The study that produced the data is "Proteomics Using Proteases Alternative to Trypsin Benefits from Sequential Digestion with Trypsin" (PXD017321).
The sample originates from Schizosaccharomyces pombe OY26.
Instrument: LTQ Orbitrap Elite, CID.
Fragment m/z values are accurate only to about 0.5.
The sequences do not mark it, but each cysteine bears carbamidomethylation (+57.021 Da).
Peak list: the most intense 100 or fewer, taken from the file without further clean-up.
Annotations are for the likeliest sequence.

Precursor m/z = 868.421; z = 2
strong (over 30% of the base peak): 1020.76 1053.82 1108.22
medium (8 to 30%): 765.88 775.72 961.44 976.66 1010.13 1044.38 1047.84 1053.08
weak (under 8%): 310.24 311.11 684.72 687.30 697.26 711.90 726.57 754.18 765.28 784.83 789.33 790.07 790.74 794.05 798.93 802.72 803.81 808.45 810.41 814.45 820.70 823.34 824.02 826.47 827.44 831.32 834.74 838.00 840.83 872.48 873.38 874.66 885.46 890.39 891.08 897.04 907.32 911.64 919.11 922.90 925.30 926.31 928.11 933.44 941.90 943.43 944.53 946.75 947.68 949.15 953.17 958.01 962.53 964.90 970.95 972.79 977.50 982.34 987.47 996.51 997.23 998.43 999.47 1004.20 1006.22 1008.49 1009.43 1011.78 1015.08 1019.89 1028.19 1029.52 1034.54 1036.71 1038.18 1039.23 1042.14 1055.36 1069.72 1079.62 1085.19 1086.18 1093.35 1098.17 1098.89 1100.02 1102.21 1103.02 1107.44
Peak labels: 775.72: y8 | 947.68: y10 | 961.44: b10 | 943.43: b10-H2O | 944.53: b10-NH3 | 962.53: b10 M+1
Likeliest peptide: DVTNSANSTAPSTGTTVL - 60%
Observed mass: 1734.827 Da